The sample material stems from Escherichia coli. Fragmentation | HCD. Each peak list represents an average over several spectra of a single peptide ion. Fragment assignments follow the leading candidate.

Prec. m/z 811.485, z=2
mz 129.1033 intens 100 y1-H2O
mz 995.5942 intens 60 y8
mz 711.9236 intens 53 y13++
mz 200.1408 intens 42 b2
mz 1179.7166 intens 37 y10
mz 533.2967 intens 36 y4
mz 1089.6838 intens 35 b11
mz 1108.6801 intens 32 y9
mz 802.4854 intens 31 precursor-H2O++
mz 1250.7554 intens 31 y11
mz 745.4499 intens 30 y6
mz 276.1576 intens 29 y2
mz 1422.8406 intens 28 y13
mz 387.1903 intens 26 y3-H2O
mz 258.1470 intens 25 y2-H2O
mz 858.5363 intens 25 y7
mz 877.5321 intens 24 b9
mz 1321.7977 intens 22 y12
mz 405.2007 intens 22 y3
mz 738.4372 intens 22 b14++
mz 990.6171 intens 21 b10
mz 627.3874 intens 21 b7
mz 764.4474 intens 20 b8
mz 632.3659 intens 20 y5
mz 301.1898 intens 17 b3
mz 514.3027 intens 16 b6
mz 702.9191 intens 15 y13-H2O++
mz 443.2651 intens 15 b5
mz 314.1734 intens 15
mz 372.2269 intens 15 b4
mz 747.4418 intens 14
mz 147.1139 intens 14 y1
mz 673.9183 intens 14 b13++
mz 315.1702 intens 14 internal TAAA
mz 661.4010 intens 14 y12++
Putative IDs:
* AKTAAALHILVKEEK (confidence 0.99)
Formula: C73H128N20O21 | Theoretical neutral mass: 1620.9563 Da | Matched intensity: 97% | Protein's organism: Escherichia coli | Stretches of unproven order: A1-K2